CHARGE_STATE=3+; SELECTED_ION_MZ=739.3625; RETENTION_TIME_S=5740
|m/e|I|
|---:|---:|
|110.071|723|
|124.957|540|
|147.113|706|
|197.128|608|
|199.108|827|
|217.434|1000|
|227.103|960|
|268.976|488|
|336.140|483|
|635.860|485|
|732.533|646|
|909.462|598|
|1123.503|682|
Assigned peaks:
- 110.071: immonium H
- 147.113: y1
- 197.128: b2
- 1123.503: y10
Call: VPEGFEILAHSDICQVEAMK
Estimated confidence: low
Observed mass: 2215.066 Da

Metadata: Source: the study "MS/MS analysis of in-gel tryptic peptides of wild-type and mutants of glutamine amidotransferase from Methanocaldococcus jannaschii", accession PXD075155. The sample was prepared from Methanocaldococcus jannaschii. The sample: material: purified recombinant glutamine amidotransferase, in-gel tryptic peptides; genotype: D110N substitution. Proteins were digested with trypsin. MS instrument: Q Exactive HF.